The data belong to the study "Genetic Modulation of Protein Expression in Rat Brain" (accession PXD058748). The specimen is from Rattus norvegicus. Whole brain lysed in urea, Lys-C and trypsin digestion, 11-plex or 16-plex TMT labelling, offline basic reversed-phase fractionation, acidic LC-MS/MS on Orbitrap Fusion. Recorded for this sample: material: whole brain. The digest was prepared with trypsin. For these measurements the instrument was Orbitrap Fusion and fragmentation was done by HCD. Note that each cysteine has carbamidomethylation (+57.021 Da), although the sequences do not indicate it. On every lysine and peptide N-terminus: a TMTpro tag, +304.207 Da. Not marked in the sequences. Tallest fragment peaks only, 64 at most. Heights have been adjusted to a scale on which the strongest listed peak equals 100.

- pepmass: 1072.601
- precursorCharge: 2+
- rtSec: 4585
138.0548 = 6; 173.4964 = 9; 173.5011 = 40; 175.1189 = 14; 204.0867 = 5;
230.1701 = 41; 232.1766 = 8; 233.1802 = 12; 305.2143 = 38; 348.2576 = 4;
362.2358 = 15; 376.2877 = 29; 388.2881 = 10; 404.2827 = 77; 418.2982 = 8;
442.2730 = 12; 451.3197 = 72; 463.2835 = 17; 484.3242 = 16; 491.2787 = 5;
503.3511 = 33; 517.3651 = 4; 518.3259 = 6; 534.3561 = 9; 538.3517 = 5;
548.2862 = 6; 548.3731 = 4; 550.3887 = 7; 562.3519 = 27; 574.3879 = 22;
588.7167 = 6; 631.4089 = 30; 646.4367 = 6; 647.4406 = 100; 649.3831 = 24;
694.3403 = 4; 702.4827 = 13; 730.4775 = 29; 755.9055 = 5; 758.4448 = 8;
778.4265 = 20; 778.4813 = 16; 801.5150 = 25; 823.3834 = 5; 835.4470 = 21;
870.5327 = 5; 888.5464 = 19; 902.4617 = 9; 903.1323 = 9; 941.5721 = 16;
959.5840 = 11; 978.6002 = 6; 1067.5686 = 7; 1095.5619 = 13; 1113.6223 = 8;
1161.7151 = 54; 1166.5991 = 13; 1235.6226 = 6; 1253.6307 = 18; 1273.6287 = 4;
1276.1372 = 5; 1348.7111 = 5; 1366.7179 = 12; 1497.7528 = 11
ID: GTVSEGPYASLMPVK (confident, 99%)
Modified residues: only the fixed ones
Backbone bonds with an ion: 13 of 14
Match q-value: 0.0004
Protein: Phosphatidylinositol 4-phosphate 5-kinase type-1 alpha (Pip5k1a, D3ZSI8)
Taxon: Rattus norvegicus
Residues whose order the peaks leave open: P7-Y8
Ions assigned: y1+ 451.3197, y2+ 550.3887, y3+ 647.4406, y4+ 778.4813, y6+ 978.6002, b1+ 362.2358, b2+ 463.2835, b3+ 562.3519, b4+ 649.3831, b5+ 778.4265, b6+ 835.4470, b8+ 1095.5619, b9+ 1166.5991, b10+ 1253.6307, b11+ 1366.7179, b12+ 1497.7528, b10-H2O+ 1235.6226, b11-H2O+ 1348.7111, a3+ 534.3561, a8+ 1067.5686, intact tag 305.2143